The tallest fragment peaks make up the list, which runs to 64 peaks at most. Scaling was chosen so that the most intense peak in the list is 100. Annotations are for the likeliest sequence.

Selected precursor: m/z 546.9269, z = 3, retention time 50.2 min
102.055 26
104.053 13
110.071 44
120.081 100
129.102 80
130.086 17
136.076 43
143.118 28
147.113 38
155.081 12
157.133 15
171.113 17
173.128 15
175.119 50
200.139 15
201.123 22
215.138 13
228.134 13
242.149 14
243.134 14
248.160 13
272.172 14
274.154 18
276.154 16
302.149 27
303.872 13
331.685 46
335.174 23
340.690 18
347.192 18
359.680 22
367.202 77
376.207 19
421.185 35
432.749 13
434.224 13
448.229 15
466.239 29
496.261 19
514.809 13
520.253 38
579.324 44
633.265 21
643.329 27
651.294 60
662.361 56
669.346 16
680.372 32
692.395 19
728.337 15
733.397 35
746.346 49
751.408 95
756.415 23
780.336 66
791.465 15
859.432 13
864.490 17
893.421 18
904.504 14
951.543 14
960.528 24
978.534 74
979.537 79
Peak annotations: y1 175.119 | y3 421.185 | y4 520.253 | y5 651.294 | y6 780.336 | y7 893.421 | b6 633.265 | b7 746.346 | b8 859.432 | b7-H2O 728.337 | imm. E 102.055 | imm. M 104.053
First choice: C(cam)DKATGIIEMVMDR
Confidence: 0.99
PTMs: carbamidomethylation on C1
Precursor error: +0.8 ppm
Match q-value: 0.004
Order not shown by the fragments: C1-G6, M12-D13

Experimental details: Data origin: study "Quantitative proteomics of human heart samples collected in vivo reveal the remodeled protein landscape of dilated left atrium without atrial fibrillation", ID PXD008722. Source organism: Homo sapiens. The sample was digested using trypsin. The mass spectrometer used was Q Exactive, with HCD as the fragmentation method.